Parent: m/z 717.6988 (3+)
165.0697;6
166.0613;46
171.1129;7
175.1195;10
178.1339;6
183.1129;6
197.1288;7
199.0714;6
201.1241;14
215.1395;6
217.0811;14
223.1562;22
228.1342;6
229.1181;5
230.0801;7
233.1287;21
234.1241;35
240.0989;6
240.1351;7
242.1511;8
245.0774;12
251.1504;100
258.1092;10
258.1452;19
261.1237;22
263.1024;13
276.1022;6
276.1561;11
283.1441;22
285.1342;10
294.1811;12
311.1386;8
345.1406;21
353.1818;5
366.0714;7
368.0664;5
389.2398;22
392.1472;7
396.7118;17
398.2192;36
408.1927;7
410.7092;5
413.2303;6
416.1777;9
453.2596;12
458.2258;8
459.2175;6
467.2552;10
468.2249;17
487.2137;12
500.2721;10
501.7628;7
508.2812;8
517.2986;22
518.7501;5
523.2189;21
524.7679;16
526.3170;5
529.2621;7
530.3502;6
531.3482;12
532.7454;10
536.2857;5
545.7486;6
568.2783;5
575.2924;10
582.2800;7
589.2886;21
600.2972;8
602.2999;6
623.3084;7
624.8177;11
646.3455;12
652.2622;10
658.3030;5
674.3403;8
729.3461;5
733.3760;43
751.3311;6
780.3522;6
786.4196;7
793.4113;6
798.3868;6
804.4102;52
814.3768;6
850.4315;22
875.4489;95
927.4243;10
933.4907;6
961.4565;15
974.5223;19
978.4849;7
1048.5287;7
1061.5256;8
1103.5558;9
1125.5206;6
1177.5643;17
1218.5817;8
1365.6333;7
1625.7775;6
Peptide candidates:
- IHFKPYFDEVAASEQLEK (99%)
Mods: none | Theoretical neutral mass: 2150.0684 Da | Error: +2.9 ppm | Matched intensity: 65% | Species: Caenorhabditis elegans | Residues the ladder does not order: I1-H2, P5-Y6, E17-K18
What each peak is: b2 = 251.1504 | y8 = 875.4489 | y7 = 804.4102 | y6 = 733.3760 | b3 = 398.2192 | int YF-CO = 283.1441 | y4 = 517.2986 | y3 = 389.2398 | int PY = 261.1237 | a2 = 223.1562 | int PYFD = 523.2189 | int PY-CO = 233.1287 | b9^2 = 589.2886 | int SEQ = 345.1406 | y9 = 974.5223 | y2-H2O = 258.1452 | b9 = 1177.5643 | b8^2 = 524.7679 | int EV-CO = 201.1241 | int SE = 217.0811 | int FD = 263.1024 | int DE = 245.0774 | y5 = 646.3455 | y2 = 276.1561 | int HF = 285.1342 | y4-NH3 = 500.2721 | b7^2 = 467.2552 | int EQ = 258.1092 | int PYFDE = 652.2622 | int ASEQ = 416.1777 | y10 = 1103.5558 | b11^2 = 674.3403 | int QL = 242.1511 | int YF = 311.1386 | int SEQL = 458.2258 | y11 = 1218.5817 | b6 = 786.4196 | int FDE = 392.1472 | int PYF = 408.1927 | b8 = 1048.5287 | y12 = 1365.6333 | int VA = 171.1129 | int HFK = 413.2303 | int PYFDEV = 751.3311 | int EQ-H2O = 240.0989 | y14 = 1625.7775 | int SE-H2O = 199.0714 | b7 = 933.4907 | b4 = 526.3170 | int FKPY = 536.2857 | int EV = 229.1181

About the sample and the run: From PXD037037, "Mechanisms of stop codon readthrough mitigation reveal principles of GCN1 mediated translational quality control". The study covers Caenorhabditis elegans and Homo sapiens. The sample was digested using trypsin. Fragment spectra were generated by HCD and measured on Q Exactive HF.